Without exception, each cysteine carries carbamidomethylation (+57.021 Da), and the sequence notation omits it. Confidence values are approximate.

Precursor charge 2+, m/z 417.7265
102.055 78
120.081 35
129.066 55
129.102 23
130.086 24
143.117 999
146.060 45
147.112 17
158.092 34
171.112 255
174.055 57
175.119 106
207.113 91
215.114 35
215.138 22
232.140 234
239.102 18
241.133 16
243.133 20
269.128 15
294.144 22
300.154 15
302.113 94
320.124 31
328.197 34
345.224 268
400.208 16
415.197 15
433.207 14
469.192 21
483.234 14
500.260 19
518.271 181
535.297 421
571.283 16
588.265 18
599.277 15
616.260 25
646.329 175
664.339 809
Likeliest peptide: GLEW[+3.9949]LGR [0.45]; else GLEW[+3.9949]IGR [0.45]
Leucine and isoleucine cannot be told apart here.
Precursor neutral mass: 833.438 Da
Peak assignments, assuming the first: imm. E = 102.055; a2 = 143.117; y1-NH3 = 158.092; b2 = 171.112; y1 = 175.119; y2-NH3 = 215.114; internal LE-CO = 215.138; y2 = 232.140; internal LE = 243.133; b3 = 300.154; internal EW[+3.9949]-H2O = 302.113; internal EW[+3.9949] = 320.124; y3-NH3 = 328.197; y3 = 345.224; internal LEW[+3.9949]-H2O = 415.197; internal LEW[+3.9949] = 433.207; y4-NH3 = 518.271; y4 = 535.297; y5-H2O = 646.329; y5 = 664.339

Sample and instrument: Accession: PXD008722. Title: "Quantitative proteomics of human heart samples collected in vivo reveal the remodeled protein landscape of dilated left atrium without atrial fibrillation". Species sampled: Homo sapiens. Protease: trypsin. Mass spectrometer Q Exactive, fragmentation HCD.